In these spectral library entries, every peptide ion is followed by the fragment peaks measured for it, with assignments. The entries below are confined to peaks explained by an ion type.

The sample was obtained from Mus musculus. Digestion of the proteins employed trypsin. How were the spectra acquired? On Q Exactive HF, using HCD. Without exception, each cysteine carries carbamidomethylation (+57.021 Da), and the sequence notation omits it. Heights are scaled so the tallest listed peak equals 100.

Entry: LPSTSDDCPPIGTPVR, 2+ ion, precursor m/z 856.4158
158.0911; 10% "y1-NH3" | 175.1184; 100% "y1" | 183.1487; 24% "a2" | 211.1433; 20% "b2" | 371.2386; 18% "y3" | 472.2858; 65% "y4" |
529.3068; 20% "y5" | 739.4404; 14% "y7" | 836.4944; 89% "y8" | 996.5243; 39% "y9" | 1313.6134; 44% "y12" | 1501.6902; 44% "y14"
Assignment confidence: near certain

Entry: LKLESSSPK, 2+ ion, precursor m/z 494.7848
129.1019; 100% "y1-H2O" | 130.0864; 8% "y1-NH3" | 147.1124; 11% "y1" | 225.1595; 1% "b2-NH3" | 226.1534; 5% "y2-H2O" | 242.1858; 7% "b2" |
244.1647; 21% "y2" | 331.1958; 6% "y3" | 355.2666; 1% "b3" | 438.2417; 5% "y8++" | 505.2607; 7% "y5" | 634.2990; 11% "y6" |
729.3663; 2% "y7-H2O" | 747.3866; 36% "y7" | 875.4773; 2% "y8"
Assignment confidence: near certain

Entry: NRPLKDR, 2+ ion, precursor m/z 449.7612
158.0917; 7% "y1-NH3" | 175.1183; 100% "y1" | 254.1239; 54% "b2-NH3" | 271.1501; 34% "b2" | 273.1189; 3% "y2-NH3" | 290.1444; 3% "y2" |
314.6916; 8% "y5++" | 339.2371; 3% "int PLK" | 362.7078; 2% "b6++" | 384.2280; 3% "y6-NH3++" | 401.2126; 3% "y3-NH3" | 418.2414; 4% "y3" |
440.7598; 7% "parent-H2O++" | 441.2497; 41% "parent-NH3++" | 453.2932; 3% "a4" | 454.2655; 3% "int PLKD" | 481.2872; 2% "b4" | 609.3819; 7% "b5" |
611.3528; 11% "y5-NH3" | 628.3748; 71% "y5" | 706.3962; 2% "b6-H2O" | 724.4093; 33% "b6"
Assignment confidence: near certain

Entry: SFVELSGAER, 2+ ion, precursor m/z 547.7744
120.0807; 51% "F immonium" | 129.0661; 5% "int GA" | 129.1130; 1% "R immonium" | 158.0912; 6% "y1-NH3" | 173.0915; 2% "int AE-CO" | 173.1280; 4% "int LS-CO" |
175.1185; 32% "y1" | 183.1117; 4% "int LS-H2O" | 201.0867; 3% "int AE" | 201.1226; 16% "int LS" | 207.1122; 100% "a2" | 215.1385; 12% "int EL-CO" |
216.0979; 2% "int SGA" | 219.1485; 7% "int FV-CO" | 229.1174; 14% "int VE" | 235.1068; 46% "b2" | 240.0965; 5% "int GAE-H2O" | 240.1328; 5% "int LSG-H2O" |
243.1333; 4% "int EL" | 247.1416; 2% "int FV" | 258.1070; 3% "int GAE" | 258.1440; 12% "int LSG" | 287.1338; 4% "y2-NH3" | 304.1614; 3% "y2" |
334.1764; 7% "b3" | 345.1396; 2% "int SGAE" | 358.1706; 1% "y3-NH3" | 432.2189; 15% "y4" | 502.2245; 2% "y5-NH3" | 519.2500; 33% "y5" |
632.3350; 39% "y6" | 743.3639; 6% "y7-H2O" | 761.3766; 44% "y7" | 860.4444; 36% "y8"
Assignment confidence: near certain

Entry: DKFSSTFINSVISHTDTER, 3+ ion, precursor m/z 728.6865
120.0805; 100% "F immonium" | 175.1186; 40% "y1" | 200.1385; 8% "int IN-CO" | 226.1175; 52% "b2-H2O" | 227.1018; 6% "b2-NH3" | 228.1318; 8% "int IN" |
244.1284; 26% "b2" | 249.1242; 6% "int TF" | 304.1287; 25% "int FSS-H2O" | 304.1637; 9% "y2" | 322.1393; 8% "int FSS" | 363.2024; 6% "a3" |
373.1855; 8% "b3-H2O" | 391.1966; 22% "b3" | 405.2154; 7% "y3" | 621.2760; 17% "y5" | 758.3434; 9% "y6" | 845.3721; 41% "y7" |
958.4524; 47% "y8" | 1057.5104; 8% "y9" | 1144.5387; 6% "y10" | 1258.5952; 26% "y11"
Assignment confidence: near certain